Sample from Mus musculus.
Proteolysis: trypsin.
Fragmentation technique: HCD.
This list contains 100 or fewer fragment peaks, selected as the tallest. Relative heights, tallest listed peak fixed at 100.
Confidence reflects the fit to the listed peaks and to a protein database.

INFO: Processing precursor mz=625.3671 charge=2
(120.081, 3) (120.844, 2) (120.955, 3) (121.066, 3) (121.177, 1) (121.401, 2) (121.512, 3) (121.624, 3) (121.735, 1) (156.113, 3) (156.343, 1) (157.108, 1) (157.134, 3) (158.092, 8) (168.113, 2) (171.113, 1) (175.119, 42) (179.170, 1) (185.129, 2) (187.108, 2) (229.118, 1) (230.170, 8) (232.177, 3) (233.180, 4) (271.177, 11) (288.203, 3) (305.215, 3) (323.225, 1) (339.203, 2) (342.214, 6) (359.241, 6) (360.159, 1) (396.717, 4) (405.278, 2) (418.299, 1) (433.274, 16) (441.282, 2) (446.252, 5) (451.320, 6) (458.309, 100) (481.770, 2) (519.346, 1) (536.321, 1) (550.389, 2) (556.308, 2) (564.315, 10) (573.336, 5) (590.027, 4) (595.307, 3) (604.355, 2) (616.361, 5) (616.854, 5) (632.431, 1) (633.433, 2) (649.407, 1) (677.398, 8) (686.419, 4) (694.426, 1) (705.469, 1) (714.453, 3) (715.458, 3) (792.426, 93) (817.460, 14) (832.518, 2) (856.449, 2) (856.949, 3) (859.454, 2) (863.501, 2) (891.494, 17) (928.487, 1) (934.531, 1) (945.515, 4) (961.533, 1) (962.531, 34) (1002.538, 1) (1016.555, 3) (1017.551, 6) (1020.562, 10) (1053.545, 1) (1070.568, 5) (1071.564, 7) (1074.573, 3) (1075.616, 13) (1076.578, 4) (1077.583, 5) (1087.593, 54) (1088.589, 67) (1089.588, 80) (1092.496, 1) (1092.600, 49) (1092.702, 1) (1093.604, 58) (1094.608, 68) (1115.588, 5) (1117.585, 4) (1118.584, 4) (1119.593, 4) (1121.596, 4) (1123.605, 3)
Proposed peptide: [TMTpro]-QMLDVAIR
ID confidence: secure
Calculated monoisotopic mass: 1248.7185 Da; Mass error: +0.9 ppm; Intensity explained: 43%; Bonds covered: 7 of 7; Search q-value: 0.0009; From protein: AP-3 complex subunit delta-1 (Ap3d1, O54774); Precursor neutral mass: 1248.720 Da; Residues the ladder does not order: none
Explained peaks:
175.119 → y1
288.203 → y2
359.241 → y3
458.309 → y4
573.336 → y5
686.419 → y6
817.460 → y7
433.274 → b1
564.315 → b2
677.398 → b3
792.426 → b4
891.494 → b5
962.531 → b6
1075.616 → b7
157.108 → y1-H2O
158.092 → y1-NH3
271.177 → y2-NH3
342.214 → y3-NH3
441.282 → y4-NH3
556.308 → y5-NH3
405.278 → a1
536.321 → a2
649.407 → a3
863.501 → a5
934.531 → a6
616.361 → prec-H2O++
616.854 → prec-NH3++
157.134 → int(AI-CO)
171.113 → int(VA)
185.129 → int(AI)
229.118 → int(LD)
360.159 → int(MLD)
305.215 → whole tag